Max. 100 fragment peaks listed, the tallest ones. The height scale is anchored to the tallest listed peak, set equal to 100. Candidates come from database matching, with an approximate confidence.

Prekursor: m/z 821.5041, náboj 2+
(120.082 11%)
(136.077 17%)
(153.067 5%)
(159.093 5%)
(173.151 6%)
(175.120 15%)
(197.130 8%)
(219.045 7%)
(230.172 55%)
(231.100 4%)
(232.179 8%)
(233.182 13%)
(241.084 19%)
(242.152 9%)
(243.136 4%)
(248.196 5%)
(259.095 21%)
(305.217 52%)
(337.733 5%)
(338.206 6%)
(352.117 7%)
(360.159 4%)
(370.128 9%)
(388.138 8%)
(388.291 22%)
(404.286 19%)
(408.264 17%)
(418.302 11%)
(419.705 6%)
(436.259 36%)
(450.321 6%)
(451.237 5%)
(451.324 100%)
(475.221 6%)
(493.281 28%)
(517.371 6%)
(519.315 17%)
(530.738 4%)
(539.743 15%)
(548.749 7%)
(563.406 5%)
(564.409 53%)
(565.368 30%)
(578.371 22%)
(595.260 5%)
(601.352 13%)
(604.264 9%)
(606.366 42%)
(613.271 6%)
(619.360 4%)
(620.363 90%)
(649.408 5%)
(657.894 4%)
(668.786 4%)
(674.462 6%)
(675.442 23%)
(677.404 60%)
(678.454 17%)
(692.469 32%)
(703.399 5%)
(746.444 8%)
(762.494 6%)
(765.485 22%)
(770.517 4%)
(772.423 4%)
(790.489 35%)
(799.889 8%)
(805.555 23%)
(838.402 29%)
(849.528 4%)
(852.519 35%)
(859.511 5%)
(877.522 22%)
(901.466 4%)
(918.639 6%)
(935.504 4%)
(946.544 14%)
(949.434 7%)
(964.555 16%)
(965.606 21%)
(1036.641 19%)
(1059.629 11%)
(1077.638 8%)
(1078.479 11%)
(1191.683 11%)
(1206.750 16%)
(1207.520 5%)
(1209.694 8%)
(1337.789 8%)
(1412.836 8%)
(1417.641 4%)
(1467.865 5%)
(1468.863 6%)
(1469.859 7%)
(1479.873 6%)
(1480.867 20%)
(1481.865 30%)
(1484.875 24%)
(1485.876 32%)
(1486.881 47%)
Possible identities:
- [+304.2071]-MGLALSSLNK[+304.2071] [99%]
PTMs: a TMTpro tag on the N-terminus and a TMTpro tag on K10
Chemical formula: C60[13C]14H130N14[15N]4O20S
Intensity explained: 41%
Bonds covered: 9 of 9
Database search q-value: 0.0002
Protein's organism: Mus musculus
Order not fixed by the main ion series: none
Marked peaks:
| m/z | ion |
|---|---|
| 451.324 | y_1 |
| 677.404 | b_4 |
| 305.217 | tag ion |
| 606.366 | b_3 |
| 436.259 | b_1 |
| 790.489 | b_5 |
| 852.519 | y_5 |
| 565.368 | y_2 |
| 493.281 | b_2 |
| 765.485 | y_4 |
| 578.371 | a_3 |
| 877.522 | b_6 |
| 965.606 | y_6 |
| 1036.641 | y_7 |
| 408.264 | a_1 |
| 678.454 | y_3 |
| 964.555 | b_7 |
| 1206.750 | y_9 |
| 946.544 | b_7-18 |
| 1191.683 | b_9 |
| 1059.629 | b_8-18 |
| 242.152 | internal GLA |
| 1077.638 | b_8 |
| 762.494 | a_5 |
| 649.408 | a_4 |
| 859.511 | b_6-18 |
| 849.528 | a_6 |

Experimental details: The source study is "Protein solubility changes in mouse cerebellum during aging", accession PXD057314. The sample material stems from Mus musculus. Recorded for this sample: run type: fraction series; material: cerebellum; fraction: 42. The proteins had been digested by trypsin. The fragmentation method was HCD, and the measurements were made on Orbitrap Exploris 480.